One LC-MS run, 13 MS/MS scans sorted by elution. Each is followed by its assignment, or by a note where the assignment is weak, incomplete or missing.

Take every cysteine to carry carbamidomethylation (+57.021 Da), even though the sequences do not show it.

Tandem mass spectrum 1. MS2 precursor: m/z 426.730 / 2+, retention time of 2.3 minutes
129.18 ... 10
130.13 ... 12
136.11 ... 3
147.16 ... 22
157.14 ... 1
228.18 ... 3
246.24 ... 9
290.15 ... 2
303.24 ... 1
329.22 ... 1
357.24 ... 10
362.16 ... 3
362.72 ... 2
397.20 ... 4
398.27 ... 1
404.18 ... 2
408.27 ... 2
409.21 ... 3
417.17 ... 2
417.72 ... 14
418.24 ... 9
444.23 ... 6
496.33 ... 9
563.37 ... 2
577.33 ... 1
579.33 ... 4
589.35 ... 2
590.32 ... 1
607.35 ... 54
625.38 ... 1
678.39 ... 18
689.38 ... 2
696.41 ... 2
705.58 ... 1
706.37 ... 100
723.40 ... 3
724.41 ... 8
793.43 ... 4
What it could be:
1) RAESYVK 99%
Chemical formula: C37H61N11O12; Calculated mass: 851.4501 Da; Species: Prymnesium parvum; Order not shown by the fragments: A2-E3
Fragment matches: a1 or y1-H2O = 129.18, y1-NH3 = 130.13, immonium Y = 136.11, y1 = 147.16, y2 = 246.24, a3 = 329.22, b3 = 357.24, y3 = 409.21, precursor-H2O++ = 417.72, b4 = 444.23, y4 = 496.33, a5 = 579.33, b5-H2O = 589.35, b5 = 607.35, y6-H2O or a6 = 678.39, b6-NH3 = 689.38, y6 = 696.41, b6 = 706.37

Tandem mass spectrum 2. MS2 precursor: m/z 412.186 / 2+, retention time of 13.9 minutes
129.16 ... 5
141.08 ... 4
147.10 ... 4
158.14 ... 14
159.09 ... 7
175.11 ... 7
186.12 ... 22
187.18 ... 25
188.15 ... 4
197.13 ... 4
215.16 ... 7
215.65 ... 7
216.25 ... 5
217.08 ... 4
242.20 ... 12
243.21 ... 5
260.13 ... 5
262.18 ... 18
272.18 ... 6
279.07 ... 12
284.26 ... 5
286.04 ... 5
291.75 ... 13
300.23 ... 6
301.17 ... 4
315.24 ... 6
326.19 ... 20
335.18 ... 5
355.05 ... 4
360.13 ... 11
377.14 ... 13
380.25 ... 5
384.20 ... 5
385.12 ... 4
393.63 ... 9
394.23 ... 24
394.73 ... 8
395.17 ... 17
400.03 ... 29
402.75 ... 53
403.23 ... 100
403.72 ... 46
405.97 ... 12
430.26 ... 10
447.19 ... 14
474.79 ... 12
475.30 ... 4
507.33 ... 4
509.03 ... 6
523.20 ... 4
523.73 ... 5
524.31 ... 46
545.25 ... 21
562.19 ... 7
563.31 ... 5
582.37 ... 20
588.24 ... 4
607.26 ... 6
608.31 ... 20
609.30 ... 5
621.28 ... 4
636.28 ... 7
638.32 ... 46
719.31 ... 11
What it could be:
1) NANFDSR 99%
Chemical formula: C33H50N12O13; Calculated mass: 822.3620 Da; Species: Prymnesium parvum; Order not shown by the fragments: N1-A2
Fragment matches: a2 or y1-NH3 = 158.14, y1 = 175.11, b2 = 186.12, y2 = 262.18, a3 = 272.18, b3 = 300.23, y3-NH3 = 360.13, y3 = 377.14, precursor-H2O++ = 403.23, b4-NH3 = 430.26, b4 = 447.19, y4-NH3 = 507.33, y4 = 524.31, b5-NH3 = 545.25, b5 = 562.19, y5 = 638.32

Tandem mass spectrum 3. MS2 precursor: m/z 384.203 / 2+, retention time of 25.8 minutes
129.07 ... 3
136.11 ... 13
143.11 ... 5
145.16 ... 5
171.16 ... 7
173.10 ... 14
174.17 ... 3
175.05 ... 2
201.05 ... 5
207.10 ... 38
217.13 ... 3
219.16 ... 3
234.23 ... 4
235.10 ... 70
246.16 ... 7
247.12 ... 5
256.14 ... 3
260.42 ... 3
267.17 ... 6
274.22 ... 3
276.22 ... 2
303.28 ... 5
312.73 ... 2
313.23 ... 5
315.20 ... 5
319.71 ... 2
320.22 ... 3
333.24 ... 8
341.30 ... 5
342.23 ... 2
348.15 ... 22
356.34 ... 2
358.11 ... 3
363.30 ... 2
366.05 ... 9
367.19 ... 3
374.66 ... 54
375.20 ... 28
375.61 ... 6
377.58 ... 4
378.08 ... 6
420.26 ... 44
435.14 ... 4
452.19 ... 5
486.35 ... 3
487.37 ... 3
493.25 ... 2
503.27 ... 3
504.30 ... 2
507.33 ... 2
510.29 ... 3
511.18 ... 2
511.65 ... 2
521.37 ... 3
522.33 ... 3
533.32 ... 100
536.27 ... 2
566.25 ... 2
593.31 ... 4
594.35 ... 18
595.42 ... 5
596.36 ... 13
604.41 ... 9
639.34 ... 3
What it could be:
1) YAISSAR 80%
2) YALSSAR 15%
Fragment matches (top candidate): a2 = 207.10, b2-H2O = 217.13, b2 = 235.10, y2 = 246.16, y3-H2O = 315.20, a3 = 320.22, y3 = 333.24, b3 = 348.15, precursor-H2O++ = 375.20, y4 = 420.26, b5 = 522.33, y5 = 533.32, b6 = 593.31, y6 = 604.41

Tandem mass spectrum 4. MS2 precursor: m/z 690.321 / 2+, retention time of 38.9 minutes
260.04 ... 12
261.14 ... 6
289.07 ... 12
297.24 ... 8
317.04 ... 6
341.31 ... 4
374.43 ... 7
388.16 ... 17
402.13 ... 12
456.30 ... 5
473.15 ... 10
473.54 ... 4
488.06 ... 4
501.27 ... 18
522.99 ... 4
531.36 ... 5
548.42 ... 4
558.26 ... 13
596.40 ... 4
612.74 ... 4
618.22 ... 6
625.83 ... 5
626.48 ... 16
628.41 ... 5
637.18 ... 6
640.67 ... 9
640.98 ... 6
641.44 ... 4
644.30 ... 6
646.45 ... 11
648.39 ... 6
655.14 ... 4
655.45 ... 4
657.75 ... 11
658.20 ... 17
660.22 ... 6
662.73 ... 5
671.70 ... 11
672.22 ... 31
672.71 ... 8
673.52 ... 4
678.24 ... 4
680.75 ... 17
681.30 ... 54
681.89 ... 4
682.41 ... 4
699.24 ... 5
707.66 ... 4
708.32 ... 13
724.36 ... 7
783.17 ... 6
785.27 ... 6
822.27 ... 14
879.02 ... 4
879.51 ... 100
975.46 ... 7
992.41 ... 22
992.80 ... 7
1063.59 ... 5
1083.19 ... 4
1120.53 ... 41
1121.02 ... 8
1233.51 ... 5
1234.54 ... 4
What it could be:
1) VCGAIGNCSSLNK 99%
Chemical formula: C54H94N18O20S2; Calculated mass: 1378.6333 Da; Species: Prymnesium parvum; Order not shown by the fragments: L11-N12
Fragment matches: b2 = 260.04, a3 = 289.07, b3 = 317.04, y3 = 374.43, b4 = 388.16, a5 = 473.15, b5 = 501.27, y5-NH3 = 531.36, y5 = 548.42, b6 = 558.26, y12++ = 640.67, a7 = 644.30, b7-NH3 = 655.14, b7 = 672.22, precursor-H2O++ = 681.30, y6 = 708.32, y7 = 822.27, y8 = 879.51, y9-NH3 = 975.46, y9 = 992.41, y10 = 1063.59, y11 = 1120.53, b12 = 1233.51, b12 M+1 = 1234.54

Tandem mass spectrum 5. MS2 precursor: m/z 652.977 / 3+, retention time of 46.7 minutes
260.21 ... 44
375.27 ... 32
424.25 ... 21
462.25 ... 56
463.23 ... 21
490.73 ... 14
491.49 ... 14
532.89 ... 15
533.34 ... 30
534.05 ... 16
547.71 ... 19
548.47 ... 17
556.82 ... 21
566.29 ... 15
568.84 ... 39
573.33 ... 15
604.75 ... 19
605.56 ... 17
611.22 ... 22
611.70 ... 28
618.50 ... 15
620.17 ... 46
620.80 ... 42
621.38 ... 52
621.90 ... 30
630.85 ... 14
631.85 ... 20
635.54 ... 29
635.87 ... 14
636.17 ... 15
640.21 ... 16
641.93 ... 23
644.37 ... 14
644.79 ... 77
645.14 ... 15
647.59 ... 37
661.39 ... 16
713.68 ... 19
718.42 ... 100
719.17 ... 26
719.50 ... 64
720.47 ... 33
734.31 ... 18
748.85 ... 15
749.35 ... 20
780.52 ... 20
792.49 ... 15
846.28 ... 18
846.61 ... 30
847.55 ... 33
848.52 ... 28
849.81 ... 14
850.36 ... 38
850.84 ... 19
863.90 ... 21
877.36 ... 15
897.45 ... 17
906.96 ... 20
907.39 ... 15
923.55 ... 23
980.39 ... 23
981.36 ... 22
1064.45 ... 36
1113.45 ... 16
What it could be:
1) TMIHQPASGGMQGQASDIK 99%
Chemical formula: C80H133N25O28S2; Calculated mass: 1955.9193 Da; Species: Prymnesium parvum; Order not shown by the fragments: T1-G9, A15-S16, I18-K19
Fragment matches: y2 = 260.21, y3 = 375.27, y4 or b9++ = 462.25, b10++ = 490.73, y5 = 533.34, b5 or b12-H2O++ = 611.22, b12++ = 620.17, y6-NH3 = 644.37, y6 = 661.39, y7 = 718.42, y8 = 846.61, b17++ = 849.81, b9 = 923.55, b10 = 980.39

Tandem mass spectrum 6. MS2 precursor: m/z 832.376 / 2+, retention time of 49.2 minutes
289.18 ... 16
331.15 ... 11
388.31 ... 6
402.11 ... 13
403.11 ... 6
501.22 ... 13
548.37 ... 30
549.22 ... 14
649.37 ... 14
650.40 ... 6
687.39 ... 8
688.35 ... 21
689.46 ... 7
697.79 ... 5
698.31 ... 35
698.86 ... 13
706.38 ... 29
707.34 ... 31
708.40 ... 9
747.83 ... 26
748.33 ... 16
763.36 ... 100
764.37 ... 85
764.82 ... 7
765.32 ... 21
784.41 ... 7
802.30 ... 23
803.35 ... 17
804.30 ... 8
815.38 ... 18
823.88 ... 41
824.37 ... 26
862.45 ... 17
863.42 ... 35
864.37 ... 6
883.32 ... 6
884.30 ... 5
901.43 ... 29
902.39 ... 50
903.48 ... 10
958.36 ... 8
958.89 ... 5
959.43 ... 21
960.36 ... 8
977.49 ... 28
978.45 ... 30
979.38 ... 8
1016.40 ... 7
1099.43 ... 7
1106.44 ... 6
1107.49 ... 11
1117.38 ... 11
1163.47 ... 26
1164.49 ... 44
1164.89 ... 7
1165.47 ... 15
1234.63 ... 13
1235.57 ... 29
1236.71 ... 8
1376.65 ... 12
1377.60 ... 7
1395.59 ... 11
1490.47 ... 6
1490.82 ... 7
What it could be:
1) VAVCAGEDVGGTCVNR 99%
Chemical formula: C65H110N22O25S2; Calculated mass: 1662.7454 Da; Species: Prymnesium parvum; Order not shown by the fragments: V1-A2, N15-R16
Fragment matches: y2 = 289.18, y3 = 388.31, b5 = 501.22, y4 = 548.37, y4 M+1 = 549.22, y5 = 649.37, y5 M+1 = 650.40, b7 = 687.39, y6-H2O = 688.35, y6-H2O M+1 = 689.46, y13++ = 697.79, y6 = 706.38, y14++ = 747.83, y7 = 763.36, b8-H2O = 784.41, b8 = 802.30, y8 = 862.45, b9-H2O = 883.32, b9 = 901.43, b10 = 958.36, y9-H2O = 959.43, y9 = 977.49, y10 = 1106.44, y11 = 1163.47, y12 = 1234.63, y13-H2O = 1376.65

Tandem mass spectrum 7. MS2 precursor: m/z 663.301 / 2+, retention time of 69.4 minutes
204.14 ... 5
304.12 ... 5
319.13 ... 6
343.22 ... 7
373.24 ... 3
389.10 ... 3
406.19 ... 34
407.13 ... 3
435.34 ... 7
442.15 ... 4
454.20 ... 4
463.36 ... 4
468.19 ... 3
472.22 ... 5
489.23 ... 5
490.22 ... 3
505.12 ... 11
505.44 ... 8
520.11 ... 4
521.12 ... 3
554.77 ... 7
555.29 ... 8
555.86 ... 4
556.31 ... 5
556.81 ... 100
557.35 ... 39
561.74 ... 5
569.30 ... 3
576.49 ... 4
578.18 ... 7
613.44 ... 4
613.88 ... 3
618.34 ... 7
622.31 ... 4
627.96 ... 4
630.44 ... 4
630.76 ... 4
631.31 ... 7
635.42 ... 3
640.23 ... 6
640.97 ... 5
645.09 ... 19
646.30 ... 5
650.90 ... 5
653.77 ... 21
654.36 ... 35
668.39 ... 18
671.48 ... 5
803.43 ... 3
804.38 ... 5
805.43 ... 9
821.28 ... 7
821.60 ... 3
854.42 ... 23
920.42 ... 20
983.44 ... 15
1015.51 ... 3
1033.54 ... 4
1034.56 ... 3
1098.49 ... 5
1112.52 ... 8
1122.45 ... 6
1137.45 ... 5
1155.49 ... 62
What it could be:
1) AVGDEWYVSDGK 99%
Chemical formula: C59H84N14O21; Calculated mass: 1324.5935 Da; Species: Prymnesium parvum; Order not shown by the fragments: A1-V2, G11-K12
Fragment matches: y2 = 204.14, y3 = 319.13, b4 = 343.22, y4-NH3 = 389.10, y4 = 406.19, y4 M+1 = 407.13, b5-H2O = 454.20, b5 = 472.22, y5 = 505.12, b6-H2O = 640.23, precursor-H2O++ = 654.36, y6 = 668.39, b7-H2O = 803.43, b7 = 821.28, y7 = 854.42, b8 = 920.42, y8 = 983.44, y9 = 1098.49, b10 = 1122.45, y10-H2O = 1137.45, y10 = 1155.49

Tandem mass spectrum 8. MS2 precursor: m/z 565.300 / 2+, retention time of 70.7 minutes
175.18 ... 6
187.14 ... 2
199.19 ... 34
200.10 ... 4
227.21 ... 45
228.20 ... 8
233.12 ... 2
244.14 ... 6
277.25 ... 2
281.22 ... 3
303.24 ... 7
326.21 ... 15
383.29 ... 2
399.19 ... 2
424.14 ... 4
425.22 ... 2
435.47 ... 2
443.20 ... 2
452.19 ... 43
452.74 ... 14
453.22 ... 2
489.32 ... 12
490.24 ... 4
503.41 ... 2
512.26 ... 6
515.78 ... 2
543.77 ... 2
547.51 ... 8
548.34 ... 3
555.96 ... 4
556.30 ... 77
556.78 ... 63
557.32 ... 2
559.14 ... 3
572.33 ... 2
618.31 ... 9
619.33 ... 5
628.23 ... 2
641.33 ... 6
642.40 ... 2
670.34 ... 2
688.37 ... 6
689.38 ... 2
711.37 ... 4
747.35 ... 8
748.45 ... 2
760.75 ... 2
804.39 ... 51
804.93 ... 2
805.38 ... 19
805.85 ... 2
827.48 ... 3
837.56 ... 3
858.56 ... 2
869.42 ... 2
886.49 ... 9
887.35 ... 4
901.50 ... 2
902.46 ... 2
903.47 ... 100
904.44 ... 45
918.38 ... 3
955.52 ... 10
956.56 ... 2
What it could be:
1) LIVGEEWQR 99%
Chemical formula: C51H80N14O15; Calculated mass: 1128.5928 Da; Species: Prymnesium parvum; Order not shown by the fragments: none
Fragment matches: y1 = 175.18, a2 = 199.19, b2 = 227.21, y2 = 303.24, b3 = 326.21, b4 = 383.29, y7++ = 452.19, y3 = 489.32, y3 M+1 = 490.24, b5 = 512.26, precursor-H2O++ = 556.30, y4 = 618.31, y4 M+1 = 619.33, b6 = 641.33, b6 M+1 = 642.40, y5 = 747.35, y5 M+1 = 748.45, y6 = 804.39, b7 = 827.48, y7-NH3 = 886.49, y7-NH3 M+1 = 887.35, y7 = 903.47, y7 M+1 = 904.44, b8 = 955.52, b8 M+1 = 956.56

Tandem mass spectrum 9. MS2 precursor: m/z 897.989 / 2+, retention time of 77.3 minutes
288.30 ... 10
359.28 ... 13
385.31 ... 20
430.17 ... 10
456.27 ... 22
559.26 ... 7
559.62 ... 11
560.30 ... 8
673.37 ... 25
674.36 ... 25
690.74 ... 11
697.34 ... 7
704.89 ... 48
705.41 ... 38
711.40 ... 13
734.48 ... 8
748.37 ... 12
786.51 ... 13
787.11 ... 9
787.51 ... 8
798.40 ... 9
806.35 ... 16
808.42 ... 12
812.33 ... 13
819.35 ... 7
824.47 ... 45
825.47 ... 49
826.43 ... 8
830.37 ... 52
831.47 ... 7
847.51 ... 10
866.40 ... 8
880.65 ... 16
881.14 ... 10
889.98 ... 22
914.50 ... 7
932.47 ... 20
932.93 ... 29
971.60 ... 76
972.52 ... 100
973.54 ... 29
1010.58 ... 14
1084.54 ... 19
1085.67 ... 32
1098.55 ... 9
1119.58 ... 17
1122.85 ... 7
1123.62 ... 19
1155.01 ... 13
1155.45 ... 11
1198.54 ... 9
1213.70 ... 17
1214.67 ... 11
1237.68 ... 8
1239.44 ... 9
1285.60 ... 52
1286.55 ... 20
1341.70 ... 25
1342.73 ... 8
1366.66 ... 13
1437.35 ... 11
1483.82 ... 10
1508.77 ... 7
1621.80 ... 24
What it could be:
1) LAQAAQQIGQLNEAAIR 99%
Chemical formula: C76H131N25O25; Calculated mass: 1793.9748 Da; Species: Prymnesium parvum; Order not shown by the fragments: L1-Q7, I16-R17
Fragment matches: y2 = 288.30, y3 = 359.28, y4 = 430.17, y5 = 559.26, y6 = 673.37, y13-H2O++ = 697.34, b7 = 711.40, y7 = 786.51, b8-H2O or y15++ = 806.35, b8 = 824.47, y8 = 914.50, y9 = 971.60, y10 = 1084.54, b11 = 1122.85

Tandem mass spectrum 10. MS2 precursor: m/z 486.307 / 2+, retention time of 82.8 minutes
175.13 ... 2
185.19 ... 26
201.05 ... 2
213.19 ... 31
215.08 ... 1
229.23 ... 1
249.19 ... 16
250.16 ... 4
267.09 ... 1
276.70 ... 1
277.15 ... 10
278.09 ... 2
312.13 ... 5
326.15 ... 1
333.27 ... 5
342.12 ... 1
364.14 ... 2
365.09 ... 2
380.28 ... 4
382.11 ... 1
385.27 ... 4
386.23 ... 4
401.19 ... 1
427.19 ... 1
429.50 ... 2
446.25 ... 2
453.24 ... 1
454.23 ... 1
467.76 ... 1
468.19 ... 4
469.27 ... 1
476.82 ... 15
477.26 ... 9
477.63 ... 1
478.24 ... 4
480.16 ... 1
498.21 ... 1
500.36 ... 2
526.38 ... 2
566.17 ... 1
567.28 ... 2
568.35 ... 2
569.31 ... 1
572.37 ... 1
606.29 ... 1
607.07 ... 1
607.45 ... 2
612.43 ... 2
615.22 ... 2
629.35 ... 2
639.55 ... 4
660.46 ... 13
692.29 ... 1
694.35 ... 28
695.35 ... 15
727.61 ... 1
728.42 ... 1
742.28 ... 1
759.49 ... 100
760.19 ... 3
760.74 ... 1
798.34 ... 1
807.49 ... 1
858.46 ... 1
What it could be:
1) LVVDVLSVK 99%
Chemical formula: C45H82N10O13; Calculated mass: 970.6063 Da; Species: Prymnesium parvum; Order not shown by the fragments: L1-V2, D4-V5, S7-K9
Fragment matches: a2 = 185.19, b2 = 213.19, b3 = 312.13, y3 = 333.27, y7++ = 380.28, y4 = 446.25, precursor-H2O++ = 477.26, b5 = 526.38, b6 = 639.55, y6 = 660.46, y7 = 759.49

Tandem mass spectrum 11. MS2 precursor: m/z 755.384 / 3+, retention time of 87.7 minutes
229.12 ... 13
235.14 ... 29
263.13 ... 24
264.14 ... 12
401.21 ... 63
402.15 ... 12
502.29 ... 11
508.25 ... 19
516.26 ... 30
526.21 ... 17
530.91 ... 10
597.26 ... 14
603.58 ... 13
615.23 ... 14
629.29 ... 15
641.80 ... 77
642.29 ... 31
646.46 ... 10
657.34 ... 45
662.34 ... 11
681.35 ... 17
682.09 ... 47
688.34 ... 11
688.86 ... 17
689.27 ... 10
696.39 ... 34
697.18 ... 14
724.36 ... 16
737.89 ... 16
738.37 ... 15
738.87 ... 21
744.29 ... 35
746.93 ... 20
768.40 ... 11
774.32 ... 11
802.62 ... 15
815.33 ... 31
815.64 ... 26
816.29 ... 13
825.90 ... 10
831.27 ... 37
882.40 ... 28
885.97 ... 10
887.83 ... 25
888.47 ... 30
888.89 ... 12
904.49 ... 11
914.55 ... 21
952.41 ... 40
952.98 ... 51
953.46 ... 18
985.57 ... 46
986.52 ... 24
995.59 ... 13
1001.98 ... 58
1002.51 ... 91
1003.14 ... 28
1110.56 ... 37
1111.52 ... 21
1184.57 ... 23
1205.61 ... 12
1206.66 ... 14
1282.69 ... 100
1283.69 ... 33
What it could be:
1) VYVENGQLRPFSCVIETPR 99%
Chemical formula: C100H158N28O30S; Calculated mass: 2263.1419 Da; Order not shown by the fragments: V1-Y2, N5-G6, P10-V14, E16-R19
Fragment matches: a2 = 235.14, b2 = 263.13, y4 = 502.29, y5-H2O = 597.26, y10++ = 603.58, y5 = 615.23, b6 = 662.34, y11++ = 681.35, y12++ = 737.89, b14++ = 825.90, b15++ = 882.40, y15++ = 887.83, y16++ = 952.41, y17++ = 1001.98, y10 = 1205.61

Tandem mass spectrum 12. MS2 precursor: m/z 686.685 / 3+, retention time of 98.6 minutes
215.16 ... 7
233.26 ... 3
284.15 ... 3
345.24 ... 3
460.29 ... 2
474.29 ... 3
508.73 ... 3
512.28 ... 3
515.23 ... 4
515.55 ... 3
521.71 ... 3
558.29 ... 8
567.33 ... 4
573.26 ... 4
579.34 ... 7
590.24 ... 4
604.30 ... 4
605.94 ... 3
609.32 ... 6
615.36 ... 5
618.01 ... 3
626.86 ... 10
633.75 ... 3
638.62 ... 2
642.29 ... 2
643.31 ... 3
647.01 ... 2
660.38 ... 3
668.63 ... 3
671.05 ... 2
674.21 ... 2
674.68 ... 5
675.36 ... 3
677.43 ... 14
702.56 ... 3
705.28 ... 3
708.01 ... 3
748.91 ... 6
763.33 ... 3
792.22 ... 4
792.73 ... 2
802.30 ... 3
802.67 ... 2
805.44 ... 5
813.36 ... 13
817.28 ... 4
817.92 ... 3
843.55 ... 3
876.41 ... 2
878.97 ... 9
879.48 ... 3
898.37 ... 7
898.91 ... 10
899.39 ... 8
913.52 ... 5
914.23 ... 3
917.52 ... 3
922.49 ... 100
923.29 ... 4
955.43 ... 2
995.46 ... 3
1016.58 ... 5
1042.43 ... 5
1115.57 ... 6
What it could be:
1) TLSMEMIHPGPYSVGIIGR 99%
Chemical formula: C91H148N24O26S2; Calculated mass: 2057.0438 Da; Species: Prymnesium parvum; Order not shown by the fragments: T1-L2, M6-I7, P9-V14, G15-I16, I17-R19
Fragment matches: b3-H2O = 284.15, y3 = 345.24, y5 = 515.23, y11++ = 558.29, y12++ = 626.86, y14++ = 748.91, y15++ = 813.36, y16++ = 878.97, y17++ = 922.49, y11 = 1115.57

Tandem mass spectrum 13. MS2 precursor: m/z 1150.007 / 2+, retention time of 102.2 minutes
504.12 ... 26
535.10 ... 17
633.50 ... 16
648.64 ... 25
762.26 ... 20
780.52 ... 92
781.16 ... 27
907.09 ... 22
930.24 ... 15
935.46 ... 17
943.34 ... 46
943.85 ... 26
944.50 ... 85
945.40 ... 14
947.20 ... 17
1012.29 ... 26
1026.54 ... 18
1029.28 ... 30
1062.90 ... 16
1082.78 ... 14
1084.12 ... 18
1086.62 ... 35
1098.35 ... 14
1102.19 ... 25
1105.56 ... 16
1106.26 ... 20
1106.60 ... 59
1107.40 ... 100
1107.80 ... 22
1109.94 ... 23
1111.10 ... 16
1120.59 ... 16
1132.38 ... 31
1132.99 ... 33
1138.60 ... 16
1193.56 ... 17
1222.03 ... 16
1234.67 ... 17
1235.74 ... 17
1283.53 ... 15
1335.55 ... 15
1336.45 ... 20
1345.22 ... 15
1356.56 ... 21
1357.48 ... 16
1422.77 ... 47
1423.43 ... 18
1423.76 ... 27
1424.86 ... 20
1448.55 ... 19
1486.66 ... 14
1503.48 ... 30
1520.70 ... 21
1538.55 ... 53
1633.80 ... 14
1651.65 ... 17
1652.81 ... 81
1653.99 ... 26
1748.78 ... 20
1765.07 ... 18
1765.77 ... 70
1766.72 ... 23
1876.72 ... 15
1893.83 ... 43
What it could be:
1) NEYQLNDSTQYYFEDITR 99%
Chemical formula: C101H143N25O37; Calculated mass: 2298.0077 Da; Species: Prymnesium parvum; Order not shown by the fragments: N1-Y3, E14-R18
Fragment matches: b4 = 535.10, y5 = 633.50, b5 = 648.64, b6 = 762.26, y6 = 780.52, y7 = 943.34, y15++ = 947.20, y8 = 1106.60, b10 = 1193.56, y9 = 1234.67, y9 M+1 = 1235.74, y10 = 1335.55, b11 = 1356.56, b11 M+1 = 1357.48, y11 = 1422.77, y12-NH3 = 1520.70, y13-H2O = 1633.80, y13 = 1651.65, y14 = 1765.07, b15-NH3 = 1893.83

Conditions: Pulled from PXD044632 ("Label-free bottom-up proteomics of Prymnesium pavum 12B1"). The sample analysed here came from Prymnesium parvum. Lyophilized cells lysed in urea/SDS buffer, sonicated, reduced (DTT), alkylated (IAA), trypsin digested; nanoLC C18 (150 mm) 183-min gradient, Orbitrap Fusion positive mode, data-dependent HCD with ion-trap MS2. Enzymatic digestion was performed using trypsin. Instrument: Orbitrap Fusion; fragmentation: CID. Low-resolution MS/MS; allow 0.5 m/z on fragment masses.